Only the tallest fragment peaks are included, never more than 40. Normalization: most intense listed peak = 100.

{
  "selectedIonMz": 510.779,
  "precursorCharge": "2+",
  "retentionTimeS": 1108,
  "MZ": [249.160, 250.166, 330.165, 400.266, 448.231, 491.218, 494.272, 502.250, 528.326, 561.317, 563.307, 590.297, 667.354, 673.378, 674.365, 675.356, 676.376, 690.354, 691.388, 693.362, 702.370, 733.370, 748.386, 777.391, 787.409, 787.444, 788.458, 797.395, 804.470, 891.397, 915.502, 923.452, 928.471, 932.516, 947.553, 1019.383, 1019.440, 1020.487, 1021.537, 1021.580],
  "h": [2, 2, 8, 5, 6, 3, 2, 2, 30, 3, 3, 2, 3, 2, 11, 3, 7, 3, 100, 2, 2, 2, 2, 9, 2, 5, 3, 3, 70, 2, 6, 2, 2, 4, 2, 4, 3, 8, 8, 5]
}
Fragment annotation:
400.266  y3 +RPK
528.326  y4 +Q
691.388  y5 +Y
804.470  y6 +L
330.165  b3 +SEL
777.391  b6 +YQR
674.365  y5-NH3
787.444  y6-NH3
915.502  y7-H2O
448.231  internal YQR
561.317  internal LYQR
Proposed peptide: SELYQRPK [0.99]
Modifications: none; Elemental formula: C45H73N13O14; Matched intensity: 73%; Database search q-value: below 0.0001; Organism: Chryseobacterium nematophagum; Observed mass: 1019.543 Da

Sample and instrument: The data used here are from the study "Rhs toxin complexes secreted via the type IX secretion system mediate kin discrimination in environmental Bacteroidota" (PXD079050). The sample is from Chryseobacterium nematophagum. Sample conditions: material: culture supernatant (secreted proteins); time: overnight culture; extract: TCA precipitation. Protease used: trypsin. Mass spectrometer: timsTOF HT.